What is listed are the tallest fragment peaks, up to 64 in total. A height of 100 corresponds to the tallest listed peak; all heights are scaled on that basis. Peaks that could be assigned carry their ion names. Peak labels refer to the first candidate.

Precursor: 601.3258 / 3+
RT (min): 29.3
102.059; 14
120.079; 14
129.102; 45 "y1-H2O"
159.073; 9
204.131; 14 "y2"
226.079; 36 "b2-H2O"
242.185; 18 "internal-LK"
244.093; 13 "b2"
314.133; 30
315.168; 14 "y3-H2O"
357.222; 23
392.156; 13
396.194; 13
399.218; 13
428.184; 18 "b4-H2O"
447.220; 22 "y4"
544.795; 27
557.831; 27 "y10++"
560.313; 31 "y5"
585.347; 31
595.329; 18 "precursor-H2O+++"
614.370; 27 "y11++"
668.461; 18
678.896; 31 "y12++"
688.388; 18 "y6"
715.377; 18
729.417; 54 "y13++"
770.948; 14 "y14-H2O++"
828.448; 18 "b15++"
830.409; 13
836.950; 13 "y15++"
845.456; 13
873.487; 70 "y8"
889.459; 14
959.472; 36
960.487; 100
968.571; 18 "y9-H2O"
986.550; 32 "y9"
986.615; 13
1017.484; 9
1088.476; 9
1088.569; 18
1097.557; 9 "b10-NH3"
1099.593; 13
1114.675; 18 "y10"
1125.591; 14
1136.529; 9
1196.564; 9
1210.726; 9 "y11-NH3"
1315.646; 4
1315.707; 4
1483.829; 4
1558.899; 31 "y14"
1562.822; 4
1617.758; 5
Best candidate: [Acetyl]-SNTTELKLGQKLNEGK [near certain, 99%]
PTMs: acetylation on the N-terminus | Molecular formula: C76H132N22O28 | Theoretical neutral mass: 1800.9581 Da | Intensity explained: 55% | Cleavages seen: 13 of 15 | Neutral mass: 1800.956 Da

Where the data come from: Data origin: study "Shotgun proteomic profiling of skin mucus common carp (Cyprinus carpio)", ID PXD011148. Organism(s): Cyprinus carpio. Conditions of this sample: material: skin mucus; treatment: Ichthyophthirius multifiliis exposure by cohabitation; time: 9 days post-exposure; group: exposed 9 days. Proteolysis: trypsin. The instrument in this experiment was TripleTOF 5600.